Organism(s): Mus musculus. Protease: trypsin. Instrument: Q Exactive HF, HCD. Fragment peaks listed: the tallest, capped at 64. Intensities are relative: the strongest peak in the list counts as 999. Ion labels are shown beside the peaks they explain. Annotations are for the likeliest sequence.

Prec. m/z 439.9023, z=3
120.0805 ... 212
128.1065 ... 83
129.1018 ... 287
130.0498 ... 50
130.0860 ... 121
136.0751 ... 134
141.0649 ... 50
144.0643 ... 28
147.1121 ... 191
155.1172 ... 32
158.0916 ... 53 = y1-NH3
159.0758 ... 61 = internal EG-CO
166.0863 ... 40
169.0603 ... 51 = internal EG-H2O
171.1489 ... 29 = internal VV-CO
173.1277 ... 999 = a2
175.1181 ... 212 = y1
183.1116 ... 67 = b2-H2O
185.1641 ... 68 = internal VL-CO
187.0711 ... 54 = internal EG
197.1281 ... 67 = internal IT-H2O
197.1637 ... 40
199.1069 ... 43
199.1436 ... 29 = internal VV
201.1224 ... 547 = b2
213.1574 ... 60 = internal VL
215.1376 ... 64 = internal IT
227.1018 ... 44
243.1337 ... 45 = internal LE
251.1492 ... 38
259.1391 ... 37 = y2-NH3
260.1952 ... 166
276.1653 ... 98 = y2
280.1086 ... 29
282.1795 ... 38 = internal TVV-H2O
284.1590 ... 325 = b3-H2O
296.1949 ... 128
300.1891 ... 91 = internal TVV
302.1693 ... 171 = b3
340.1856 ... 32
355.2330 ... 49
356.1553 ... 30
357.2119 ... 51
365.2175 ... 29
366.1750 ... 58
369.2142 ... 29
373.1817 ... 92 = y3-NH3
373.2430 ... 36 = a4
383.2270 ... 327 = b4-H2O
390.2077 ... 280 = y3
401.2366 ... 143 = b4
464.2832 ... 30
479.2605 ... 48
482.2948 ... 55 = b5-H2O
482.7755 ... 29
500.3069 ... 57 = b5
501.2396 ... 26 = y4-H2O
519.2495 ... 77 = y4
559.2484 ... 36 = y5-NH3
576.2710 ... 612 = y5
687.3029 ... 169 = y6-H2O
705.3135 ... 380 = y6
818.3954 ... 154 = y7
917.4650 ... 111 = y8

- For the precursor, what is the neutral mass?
  1316.685 Da, calculated as (m/z − 1.00728) × 3.

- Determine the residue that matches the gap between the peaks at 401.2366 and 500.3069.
  With a residue mass of 99.0684, valine (V) matches the gap of 99.0703.

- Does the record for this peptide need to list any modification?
  Negative.

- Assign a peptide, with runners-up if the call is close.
  SITVVLEGENTR [0.99]

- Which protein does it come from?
  DNA replication licensing factor MCM7 (Mcm7, Q61881), residues 252 to 263.